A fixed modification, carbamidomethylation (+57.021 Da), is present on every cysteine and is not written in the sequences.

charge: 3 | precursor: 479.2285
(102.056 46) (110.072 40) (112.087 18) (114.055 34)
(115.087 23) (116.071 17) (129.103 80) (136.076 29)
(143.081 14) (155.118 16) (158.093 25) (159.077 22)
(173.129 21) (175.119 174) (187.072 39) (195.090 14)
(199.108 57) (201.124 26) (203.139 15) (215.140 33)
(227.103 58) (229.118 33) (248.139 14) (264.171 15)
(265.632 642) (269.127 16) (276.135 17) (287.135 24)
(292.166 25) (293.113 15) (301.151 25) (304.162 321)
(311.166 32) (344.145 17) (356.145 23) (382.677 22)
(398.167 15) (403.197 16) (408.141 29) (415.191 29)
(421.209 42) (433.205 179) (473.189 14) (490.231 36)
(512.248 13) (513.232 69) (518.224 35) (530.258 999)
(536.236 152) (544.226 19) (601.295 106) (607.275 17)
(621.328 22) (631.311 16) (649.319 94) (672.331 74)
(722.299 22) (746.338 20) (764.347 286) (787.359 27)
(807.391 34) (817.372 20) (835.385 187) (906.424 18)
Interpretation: KYEDIDAAPEER
Estimated probability: 99%
Calculated monoisotopic mass: 1434.6627 Da | Mass error: +0.7 ppm | Matched intensity: 90% | Backbone bonds with an ion: 10 of 11 | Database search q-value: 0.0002 | Observed mass: 1434.664 Da | Order taken from the database: K1-Y2
Assigned peaks: y4 = 530.258 | y4++ = 265.632 | y2 = 304.162 | b6 = 764.347 | b7 = 835.385 | y3 = 433.205 | y1 = 175.119 | b4 = 536.236 | y5 = 601.295 | b5 = 649.319 | y6 = 672.331 | y4-NH3 = 513.232 | internal-PE = 227.103 | internal-PE-CO = 199.108 | imm(E) = 102.056 | b3 = 421.209 | internal-DA = 187.072 | b4-H2O = 518.224 | a7 = 807.391 | internal-DI = 229.118 | internal-YED = 408.141 | imm(Y) = 136.076 | y3-H2O = 415.191 | y7 = 787.359 | internal-DI-CO = 201.124 | y1-NH3 = 158.093 | b2 = 292.166 | y5++ = 301.151 | y2-NH3 = 287.135 | internal-AA-CO = 115.087 | internal-PEE = 356.145 | internal-DA-CO = 159.077 | b6++ = 382.677 | a5 = 621.328 | b6-H2O = 746.338 | b7-H2O = 817.372 | imm(R-NH3) = 112.087 | b8 = 906.424 | internal-DID = 344.145 | b3-H2O = 403.197 | b5-H2O = 631.311 | a2 = 264.171 | internal-YE = 293.113 | internal-EDID = 473.189 | internal-AA = 143.081 | y4-H2O = 512.248

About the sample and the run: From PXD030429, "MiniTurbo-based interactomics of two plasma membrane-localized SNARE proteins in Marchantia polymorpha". The biological material was derived from Marchantia polymorpha. The study sets up miniTurbo-based proximity biotin labelling in the liverwort Marchantia polymorpha, using the plasma membrane SNARE proteins MpSYP12A and MpSYP13B as baits. Streptavidin pulldowns are compared with a Myc co-immunoprecipitation approach to identify candidate interactors of each SNARE. Cleaved with trypsin. Tandem mass spectra were obtained on Q Exactive by means of HCD fragmentation.